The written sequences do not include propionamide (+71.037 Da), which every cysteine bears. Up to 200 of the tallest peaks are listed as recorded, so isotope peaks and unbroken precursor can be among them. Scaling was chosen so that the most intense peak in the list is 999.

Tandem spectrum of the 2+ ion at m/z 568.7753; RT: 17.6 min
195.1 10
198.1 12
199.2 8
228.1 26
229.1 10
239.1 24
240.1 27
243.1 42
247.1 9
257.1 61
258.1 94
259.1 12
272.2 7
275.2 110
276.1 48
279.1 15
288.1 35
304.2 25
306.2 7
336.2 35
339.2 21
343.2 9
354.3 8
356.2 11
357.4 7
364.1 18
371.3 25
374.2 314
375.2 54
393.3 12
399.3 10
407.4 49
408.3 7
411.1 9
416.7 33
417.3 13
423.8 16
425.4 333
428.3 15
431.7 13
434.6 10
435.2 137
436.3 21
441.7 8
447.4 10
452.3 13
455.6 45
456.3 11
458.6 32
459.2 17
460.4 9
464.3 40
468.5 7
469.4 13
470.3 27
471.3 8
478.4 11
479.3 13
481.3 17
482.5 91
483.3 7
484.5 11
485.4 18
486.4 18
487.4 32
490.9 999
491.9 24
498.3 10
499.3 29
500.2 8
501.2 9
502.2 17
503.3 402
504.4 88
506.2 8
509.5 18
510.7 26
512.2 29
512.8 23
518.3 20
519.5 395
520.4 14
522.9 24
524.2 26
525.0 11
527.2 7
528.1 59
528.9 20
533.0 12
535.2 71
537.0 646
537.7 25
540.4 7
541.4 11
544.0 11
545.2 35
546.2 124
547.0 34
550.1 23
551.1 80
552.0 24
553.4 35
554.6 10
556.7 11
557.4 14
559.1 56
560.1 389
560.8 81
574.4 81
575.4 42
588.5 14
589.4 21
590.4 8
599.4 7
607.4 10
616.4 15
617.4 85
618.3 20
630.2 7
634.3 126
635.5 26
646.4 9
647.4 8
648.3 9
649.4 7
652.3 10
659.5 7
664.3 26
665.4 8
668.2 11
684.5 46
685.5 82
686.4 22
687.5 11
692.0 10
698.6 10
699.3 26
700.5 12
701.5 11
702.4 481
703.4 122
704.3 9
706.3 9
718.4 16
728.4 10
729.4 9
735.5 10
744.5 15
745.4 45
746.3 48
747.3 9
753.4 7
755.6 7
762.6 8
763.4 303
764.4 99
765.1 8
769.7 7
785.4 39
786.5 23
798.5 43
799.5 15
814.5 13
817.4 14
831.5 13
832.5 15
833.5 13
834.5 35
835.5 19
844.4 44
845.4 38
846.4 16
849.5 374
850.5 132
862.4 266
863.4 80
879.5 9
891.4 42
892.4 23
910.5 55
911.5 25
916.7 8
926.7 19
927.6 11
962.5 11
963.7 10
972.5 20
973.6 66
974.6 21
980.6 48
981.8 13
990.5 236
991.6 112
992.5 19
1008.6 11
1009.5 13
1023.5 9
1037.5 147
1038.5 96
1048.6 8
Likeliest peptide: VGMM(ox)QAEVQK
Estimated confidence: 0.99
Other contenders: none found
Modified residues: oxidation on M4 | Intensity explained: 65% | Backbone bonds with an ion: 9 of 9 | Order taken from the database: none
Annotated peaks:
275.2	y2
374.2	y3
503.3	y4
574.4	y5
702.4	y6
849.5	y7
425.4	y7(2+)
980.6	y8
490.9	y8(2+)
1037.5	y9
519.5	y9(2+)
288.1	b3
435.2	b4
634.3	b6
763.4	b7
862.4	b8
990.5	b9
258.1	y2-17
684.5	y6-18
685.5	y6-17
545.2	b5-18
546.2	b5-17
617.4	b6-17
745.4	b7-18
746.3	b7-17
844.4	b8-18
973.6	b9-17
560.1	precursor-18(2+)
375.2	y3 isotope
436.3	b4 isotope
504.4	y4 isotope
547.0	b5-17 isotope
618.3	b6-17 isotope
635.5	b6 isotope
686.4	y6-17 isotope
703.4	y6 isotope
747.3	b7-17 isotope
764.4	b7 isotope
850.5	y7 isotope
863.4	b8 isotope
974.6	b9-17 isotope
981.8	y8 isotope
991.6	b9 isotope
1038.5	y9 isotope

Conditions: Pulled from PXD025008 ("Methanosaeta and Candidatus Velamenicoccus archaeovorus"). Recorded for this sample: run type: fraction series; organism: Methanosaeta and Candidatus Velamenicoccus archaeovorus (enrichment culture); material: cells; medium: methanogenic medium with limonene as carbon source; fraction: gel slice 10. The digesting enzyme was trypsin. The peptide ions were fragmented by CID; the mass spectrometer was LTQ Orbitrap Velos. Fragments were measured at unit resolution, so match them within 0.5 m/z.